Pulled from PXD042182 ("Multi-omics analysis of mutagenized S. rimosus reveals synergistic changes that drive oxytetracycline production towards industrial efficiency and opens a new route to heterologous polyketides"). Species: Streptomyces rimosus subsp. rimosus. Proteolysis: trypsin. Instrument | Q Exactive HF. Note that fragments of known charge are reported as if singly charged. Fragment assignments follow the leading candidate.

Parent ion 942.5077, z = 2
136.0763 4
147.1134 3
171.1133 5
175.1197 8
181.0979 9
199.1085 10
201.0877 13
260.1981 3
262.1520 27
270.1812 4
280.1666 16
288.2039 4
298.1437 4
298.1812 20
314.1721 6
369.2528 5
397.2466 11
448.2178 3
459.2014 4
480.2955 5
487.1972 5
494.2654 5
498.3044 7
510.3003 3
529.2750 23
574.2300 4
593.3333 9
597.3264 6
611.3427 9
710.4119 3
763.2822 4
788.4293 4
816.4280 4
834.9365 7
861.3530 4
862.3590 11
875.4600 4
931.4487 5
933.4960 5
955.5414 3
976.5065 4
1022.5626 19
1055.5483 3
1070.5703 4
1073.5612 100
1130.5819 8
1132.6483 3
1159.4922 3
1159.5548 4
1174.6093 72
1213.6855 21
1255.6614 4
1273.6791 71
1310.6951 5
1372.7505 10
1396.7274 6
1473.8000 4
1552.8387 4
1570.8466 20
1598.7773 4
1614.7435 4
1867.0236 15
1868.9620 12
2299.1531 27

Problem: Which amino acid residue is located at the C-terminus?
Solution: Arginine [R].

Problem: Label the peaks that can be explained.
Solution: 175.12 [y1 +R], 262.15 [y2 +S], 448.22 [y4 +AD], 788.43 [y8], 875.46 [y9 +S], 976.51 [y10 +T], 1073.56 [y11 +P], 1174.61 [y12 +T], 1273.68 [y13 +V], 1372.75 [y14 +V], 1473.80 [y15 +T], 1570.85 [y16 +P], 201.09 [b2 +AE], 314.17 [b3 +L], 611.34 [b6 +PTV], 710.41 [b7 +V], 529.28 [y5-18], 1055.55 [y11-18], 1255.66 [y13-18], 1552.84 [y16-18], 494.27 [b5-18], 593.33 [b6-18], 171.11 [int(VA)], 181.10 [int(PT-18)], 199.11 [int(PT)], 397.25 [int(PTVV)]

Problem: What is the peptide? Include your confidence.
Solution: AELPTVVTPTSGALVADSR [very strong]

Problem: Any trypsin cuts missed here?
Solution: No missed sites.